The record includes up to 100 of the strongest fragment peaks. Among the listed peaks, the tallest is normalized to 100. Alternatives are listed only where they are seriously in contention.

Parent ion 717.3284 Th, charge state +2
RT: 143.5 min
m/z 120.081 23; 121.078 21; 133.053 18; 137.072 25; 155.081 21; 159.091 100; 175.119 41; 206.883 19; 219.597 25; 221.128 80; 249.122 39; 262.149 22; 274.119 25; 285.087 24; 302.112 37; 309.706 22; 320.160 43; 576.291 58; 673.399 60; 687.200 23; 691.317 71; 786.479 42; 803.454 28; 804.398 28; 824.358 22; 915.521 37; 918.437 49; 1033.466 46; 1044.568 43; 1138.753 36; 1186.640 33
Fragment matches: 175.119 (y1 +R) | 262.149 (y2 +S) | 576.291 (y4 +WQ) | 691.317 (y5 +D) | 804.398 (y6 +I) | 918.437 (y7 +N) | 1033.466 (y8 +D) | 159.091 (imm(W))
ID: VDWDNIDWQSR
Reliability: 0.99
Other possibilities: none
Formula: C63H88N18O21
Bonds covered: 7 of 10
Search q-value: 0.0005
Measured neutral mass: 1432.642 Da
Likely co-fragmented peptide: TFAAEEISAQVLR/2 at m/z 717.88, with 249.122 (b2) | 320.160 (b3) | 673.399 (y6) | 786.479 (y7) | 915.521 (y8) | 1044.568 (y9) | 1186.640 (y11)

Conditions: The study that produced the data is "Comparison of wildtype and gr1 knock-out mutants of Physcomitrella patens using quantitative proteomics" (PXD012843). Sample species: Physcomitrium patens. Experimental condition: material: protonema; treatment: high light; time: 1 h; mixed genotypes: wild type background (plastid roGFP2 sensor line) and gr1 knockout. Peptides were generated by digestion with trypsin. Mass spectrometer: Q Exactive. Fragmentation method: HCD.